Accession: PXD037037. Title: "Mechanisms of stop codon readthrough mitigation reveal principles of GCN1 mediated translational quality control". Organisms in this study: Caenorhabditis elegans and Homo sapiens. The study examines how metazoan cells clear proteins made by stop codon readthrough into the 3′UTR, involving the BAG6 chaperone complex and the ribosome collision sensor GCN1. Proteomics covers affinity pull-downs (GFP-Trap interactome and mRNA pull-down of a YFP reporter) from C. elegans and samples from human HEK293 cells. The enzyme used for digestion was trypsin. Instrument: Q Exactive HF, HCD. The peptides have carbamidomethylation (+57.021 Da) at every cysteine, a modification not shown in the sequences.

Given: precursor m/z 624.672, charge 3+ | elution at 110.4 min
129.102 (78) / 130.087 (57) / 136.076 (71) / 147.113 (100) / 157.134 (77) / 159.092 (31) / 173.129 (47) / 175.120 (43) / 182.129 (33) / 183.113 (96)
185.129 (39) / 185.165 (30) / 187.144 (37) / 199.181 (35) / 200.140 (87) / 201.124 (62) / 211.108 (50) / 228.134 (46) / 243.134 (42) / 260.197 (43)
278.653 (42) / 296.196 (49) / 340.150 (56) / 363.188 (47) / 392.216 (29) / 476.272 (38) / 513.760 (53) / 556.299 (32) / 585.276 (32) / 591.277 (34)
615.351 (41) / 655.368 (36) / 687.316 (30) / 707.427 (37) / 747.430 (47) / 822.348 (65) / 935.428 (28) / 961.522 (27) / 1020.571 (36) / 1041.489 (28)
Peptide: HPLHAVQQDVSAILSEK [confident]
Elemental formula: C82H134N24O26 | Theoretical neutral mass: 1870.9901 Da | Matched intensity: 33% | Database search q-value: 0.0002 | Source protein: Carboxylesterase type B domain-containing protein (cest-25, Q9BL43)
Ion assignments: 129.102 -> y1-H2O, 130.087 -> y1-NH3, 147.113 -> y1, 243.134 -> b4^2, 278.653 -> b5^2, 363.188 -> y3, 392.216 -> b7^2, 476.272 -> y4, 513.760 -> b9^2, 556.299 -> b5, 655.368 -> b6, 747.430 -> y7, 961.522 -> y9